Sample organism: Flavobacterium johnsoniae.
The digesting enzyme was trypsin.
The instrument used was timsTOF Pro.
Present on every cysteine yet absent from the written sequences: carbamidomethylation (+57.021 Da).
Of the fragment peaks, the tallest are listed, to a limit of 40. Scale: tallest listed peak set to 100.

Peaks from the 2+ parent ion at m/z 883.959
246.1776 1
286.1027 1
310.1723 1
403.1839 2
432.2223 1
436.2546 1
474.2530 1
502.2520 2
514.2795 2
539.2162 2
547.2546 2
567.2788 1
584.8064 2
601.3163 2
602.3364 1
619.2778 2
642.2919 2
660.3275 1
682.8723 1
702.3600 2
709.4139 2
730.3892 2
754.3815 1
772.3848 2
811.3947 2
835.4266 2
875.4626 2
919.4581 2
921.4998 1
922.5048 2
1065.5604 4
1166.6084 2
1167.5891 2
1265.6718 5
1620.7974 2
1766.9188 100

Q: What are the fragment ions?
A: y2 at 246.1776; y6 at 709.4139; y8 at 921.4998; y10 at 1065.5604; y11 at 1166.6084; y12 at 1265.6718; y13²⁺ at 682.8723; b4 at 403.1839; b5 at 502.2520; b6 at 601.3163; b7 at 702.3600; b16 at 1620.7974; b12-H2O²⁺ at 584.8064; a5 at 474.2530; parent-NH3²⁺ at 875.4626; parent at 1766.9188

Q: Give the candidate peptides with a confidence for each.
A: VSSEVVTGSPDKSTFVK
How sure: 99%

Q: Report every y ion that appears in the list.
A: y2, y6, y8, y10, y11, y12 and y13.

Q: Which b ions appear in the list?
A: b4, b5, b6, b7 and b16.

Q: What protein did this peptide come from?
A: SusC-like TonB-dependent receptor (Fjoh_0403, A5FMY7), residues 263 to 279.